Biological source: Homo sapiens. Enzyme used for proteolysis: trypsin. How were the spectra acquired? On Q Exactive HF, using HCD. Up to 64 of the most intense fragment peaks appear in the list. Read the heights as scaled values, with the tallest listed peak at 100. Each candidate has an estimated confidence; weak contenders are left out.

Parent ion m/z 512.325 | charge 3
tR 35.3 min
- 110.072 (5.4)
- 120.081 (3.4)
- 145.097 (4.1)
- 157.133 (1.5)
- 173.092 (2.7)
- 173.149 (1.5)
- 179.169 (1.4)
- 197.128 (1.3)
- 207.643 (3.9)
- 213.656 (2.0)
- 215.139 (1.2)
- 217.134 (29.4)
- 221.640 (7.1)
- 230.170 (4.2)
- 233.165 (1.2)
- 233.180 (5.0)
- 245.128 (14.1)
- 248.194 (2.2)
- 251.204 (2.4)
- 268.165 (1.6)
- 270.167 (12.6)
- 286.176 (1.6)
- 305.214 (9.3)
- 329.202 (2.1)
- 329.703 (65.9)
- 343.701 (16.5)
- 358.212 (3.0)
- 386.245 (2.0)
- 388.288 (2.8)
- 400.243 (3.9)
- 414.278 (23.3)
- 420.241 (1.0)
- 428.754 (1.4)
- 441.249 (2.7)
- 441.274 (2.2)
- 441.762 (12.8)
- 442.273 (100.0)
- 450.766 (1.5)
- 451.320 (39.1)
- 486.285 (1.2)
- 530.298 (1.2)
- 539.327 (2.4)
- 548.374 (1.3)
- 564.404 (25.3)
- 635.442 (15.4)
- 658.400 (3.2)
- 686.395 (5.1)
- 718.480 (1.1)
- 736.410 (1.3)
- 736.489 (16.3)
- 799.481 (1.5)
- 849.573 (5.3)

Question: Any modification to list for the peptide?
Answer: Yes. The peptide carries the following: a TMTpro tag on the N-terminus and a TMTpro tag on K8.

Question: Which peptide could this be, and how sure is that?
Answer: (+304.21)-HPFLTALK(+304.21), 0.99

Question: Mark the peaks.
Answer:
110.072,imm(H)
120.081,imm(F)
145.097,TA-CO internal
173.092,TA internal
197.128,LT-H2O internal
215.139,LT internal
217.134,PF-CO internal
221.640,b1^2
245.128,PF internal
268.165,LTA-H2O internal
270.167,b2^2
286.176,LTA internal
305.214,cleaved tag
343.701,b3^2
358.212,PFL internal
400.243,b4^2
414.278,a1
441.762,b5-H2O^2
442.273,b1
450.766,b5^2
451.320,y1
486.285,b6^2
530.298,PFLTA internal
539.327,b2
564.404,y2
635.442,y3
658.400,a3
686.395,b3
718.480,y4-H2O
736.489,y4
799.481,b4
849.573,y5